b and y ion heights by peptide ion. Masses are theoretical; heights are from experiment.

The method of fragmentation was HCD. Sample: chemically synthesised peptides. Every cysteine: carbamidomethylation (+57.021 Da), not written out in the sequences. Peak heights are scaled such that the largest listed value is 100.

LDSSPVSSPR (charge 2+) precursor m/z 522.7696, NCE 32
229.118 ... 33 b2
272.172 ... 4 y2
316.150 ... 7 b3
321.682 ... 37 y6++
359.204 ... 5 y3
365.198 ... 3 y7++
403.182 ... 2 b4
446.236 ... 22 y4
545.304 ... 12 y5
642.357 ... 100 y6
729.389 ... 16 y7
816.421 ... 48 y8
931.448 ... 22 y9

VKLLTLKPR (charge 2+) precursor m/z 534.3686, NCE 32
175.119 ... 6 y1
228.171 ... 24 b2
272.172 ... 13 y2
307.703 ... 4 y5++
341.255 ... 16 b3
364.245 ... 5 y6++
400.267 ... 10 y3
420.787 ... 24 y7++
454.339 ... 4 b4
484.834 ... 37 y8++
513.351 ... 15 y4
555.386 ... 1 b5
614.398 ... 55 y5
668.471 ... 2 b6
727.482 ... 66 y6
796.565 ... 2 b7
840.567 ... 100 y7
968.661 ... 3 y8

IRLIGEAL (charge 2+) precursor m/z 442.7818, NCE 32
132.102 ... 63 y1
203.139 ... 20 y2
270.192 ... 6 b2
341.716 ... 2 b6++
383.277 ... 6 b3
496.361 ... 12 b4
553.382 ... 17 b5
682.425 ... 100 b6
753.462 ... 36 b7
771.472 ... 2 y7

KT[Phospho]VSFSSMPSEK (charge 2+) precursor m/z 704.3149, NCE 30
147.113 ... 18 y1
276.155 ... 9 y2
310.116 ... 19 b2
363.187 ... 9 y3
409.185 ... 15 b3
460.240 ... 100 y4
496.217 ... 4 b4
591.281 ... 31 y5
643.285 ... 3 b5
678.313 ... 16 y6
765.345 ... 28 y7
817.349 ... 3 b7
912.413 ... 26 y8
999.445 ... 54 y9
1098.514 ... 53 y10
1261.517 ... 3 b11
1279.528 ... 6 y11